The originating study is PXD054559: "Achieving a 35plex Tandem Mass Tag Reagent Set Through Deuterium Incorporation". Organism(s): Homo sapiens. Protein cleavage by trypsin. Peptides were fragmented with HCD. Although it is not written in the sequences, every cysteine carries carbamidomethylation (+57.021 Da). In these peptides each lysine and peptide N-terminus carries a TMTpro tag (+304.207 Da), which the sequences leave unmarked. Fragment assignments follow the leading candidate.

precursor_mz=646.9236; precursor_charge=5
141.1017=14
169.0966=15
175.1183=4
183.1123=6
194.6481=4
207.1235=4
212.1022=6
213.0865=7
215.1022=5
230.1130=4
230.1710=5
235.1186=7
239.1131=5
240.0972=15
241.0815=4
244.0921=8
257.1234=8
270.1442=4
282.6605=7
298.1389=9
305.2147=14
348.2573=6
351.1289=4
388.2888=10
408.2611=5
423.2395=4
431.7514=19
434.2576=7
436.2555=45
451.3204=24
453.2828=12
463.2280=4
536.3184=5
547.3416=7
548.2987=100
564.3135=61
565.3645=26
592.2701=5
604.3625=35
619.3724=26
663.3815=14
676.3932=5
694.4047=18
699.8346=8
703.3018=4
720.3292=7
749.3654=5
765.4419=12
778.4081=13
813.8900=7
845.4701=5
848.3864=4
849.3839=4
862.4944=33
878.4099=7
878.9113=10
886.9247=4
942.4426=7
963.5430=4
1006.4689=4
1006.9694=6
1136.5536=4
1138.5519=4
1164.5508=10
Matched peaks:
451.3204,y1 +K
565.3645,y2 +N
694.4047,y3 +E
765.4419,y4 +A
862.4944,y5 +P
431.7514,y5++
963.5430,y6 +T
436.2555,b1 +M
564.3135,b2 +Q
663.3815,b3 +V
778.4081,b4 +D
1164.5508,b7 +QEE
699.8346,b9++ +PH
749.3654,b10++ +V
813.8900,b11++ +E
878.4099,b12++ +E
942.4426,b13++ +Q
1006.4689,b14++ +Q
676.3932,y3-H2O
845.4701,y5-NH3
423.2395,y5-NH3++
408.2611,a1
536.3184,a2
1136.5536,a7
141.1017,int PA-CO
169.0966,int PA
207.1235,int PH-CO
212.1022,int QT-H2O
215.1022,int VD
230.1130,int QT
235.1186,int PH
244.0921,int DQ
257.1234,int QQ
270.1442,int TPA
298.1389,int PAE
463.2280,int EPHV
592.2701,int PHVEE
720.3292,int PHVEEQ
305.2147,cleaved tag
878.9113,b12++ M+1
1006.9694,b14++ M+1
Match: MQVDQEEPHVEEQQQQTPAENK (0.99)
Calculated mass: 3229.5807 Da
Explained intensity: 63%
From protein: Heat shock 70 kDa protein 4 (HSPA4, P34932)
Protein's organism: Homo sapiens
Observed mass: 3229.582 Da